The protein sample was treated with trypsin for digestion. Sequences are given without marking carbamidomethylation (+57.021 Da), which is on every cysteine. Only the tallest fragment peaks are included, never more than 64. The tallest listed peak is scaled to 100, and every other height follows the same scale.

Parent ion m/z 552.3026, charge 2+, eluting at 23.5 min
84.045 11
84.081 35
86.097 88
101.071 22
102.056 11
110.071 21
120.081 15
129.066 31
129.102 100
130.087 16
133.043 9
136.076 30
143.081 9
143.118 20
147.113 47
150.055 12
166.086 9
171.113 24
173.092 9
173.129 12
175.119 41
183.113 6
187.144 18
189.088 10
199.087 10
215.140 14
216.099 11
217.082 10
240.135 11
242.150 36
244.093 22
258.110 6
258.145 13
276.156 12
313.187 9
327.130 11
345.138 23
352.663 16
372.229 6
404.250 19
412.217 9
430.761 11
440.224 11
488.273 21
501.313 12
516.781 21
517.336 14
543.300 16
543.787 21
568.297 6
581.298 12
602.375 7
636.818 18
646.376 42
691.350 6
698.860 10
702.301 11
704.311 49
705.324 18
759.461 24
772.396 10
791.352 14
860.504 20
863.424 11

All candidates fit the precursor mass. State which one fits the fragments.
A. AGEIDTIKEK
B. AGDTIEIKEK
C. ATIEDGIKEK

Best fit: B
b and y ions matched: 8 for A, 13 for B and 6 for C.

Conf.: 99%
Peak identities:
147.113 → y1
276.156 → y2
404.250 → y3
517.336 → y4
646.376 → y5
759.461 → y6
860.504 → y7
430.761 → y7 2+
488.273 → y8 2+
516.781 → y9 2+
129.066 → b2
244.093 → b3
345.138 → b4
129.102 → y1-H2O
130.087 → y1-NH3
258.145 → y2-H2O
327.130 → b4-H2O
101.071 → a2
216.099 → a3
543.300 → precursor-H2O 2+
543.787 → precursor-NH3 2+
187.144 → internal TI-CO
189.088 → internal DT-CO
215.140 → internal TI
217.082 → internal DT
84.045 → E-H2O immonium
84.081 → K-NH3 immonium
86.097 → L/I immonium
102.056 → E immonium